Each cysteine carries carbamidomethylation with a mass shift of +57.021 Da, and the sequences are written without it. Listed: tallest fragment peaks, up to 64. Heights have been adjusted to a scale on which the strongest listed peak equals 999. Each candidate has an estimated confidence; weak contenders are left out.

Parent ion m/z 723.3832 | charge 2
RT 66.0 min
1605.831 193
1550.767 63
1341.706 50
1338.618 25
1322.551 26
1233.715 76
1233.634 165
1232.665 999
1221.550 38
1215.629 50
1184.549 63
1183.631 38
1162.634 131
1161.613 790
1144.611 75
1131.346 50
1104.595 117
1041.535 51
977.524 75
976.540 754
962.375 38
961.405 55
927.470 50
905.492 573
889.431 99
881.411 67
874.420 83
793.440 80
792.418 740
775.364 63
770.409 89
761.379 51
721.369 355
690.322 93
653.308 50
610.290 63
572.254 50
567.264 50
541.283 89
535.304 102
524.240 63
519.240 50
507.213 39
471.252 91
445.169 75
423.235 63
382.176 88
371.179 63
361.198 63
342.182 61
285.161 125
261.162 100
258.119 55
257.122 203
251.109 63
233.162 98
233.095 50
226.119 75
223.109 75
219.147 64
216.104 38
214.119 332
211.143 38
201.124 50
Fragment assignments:
535.304,y4
721.369,y5
792.418,y6
905.492,y7
976.540,y8
1104.595,y9
1161.613,y10
1232.665,y11
214.119,b2
342.182,b4
541.283,b6
1144.611,y10-NH3
1215.629,y11-NH3
524.240,b6-NH3
519.240,int(AWNF)
Sequence: NVAGQAIAWNFVR [0.99]
Mass error: -3.9 ppm
Matched intensity: 59%
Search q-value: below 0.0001
Measured neutral mass: 1444.752 Da
Order not fixed by the main ion series: N1-V2, N10-R13

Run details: In terms of species, the sample is from Oncorhynchus mykiss. Sample details: material: posterior intestinal mucosa; treatment: Yersinia ruckeri biotype 2 (A7959-11) bath exposure; time: 3 days post exposure; extract: FASP tryptic digest. Digestion was done with trypsin. Instrument used: TripleTOF 5600.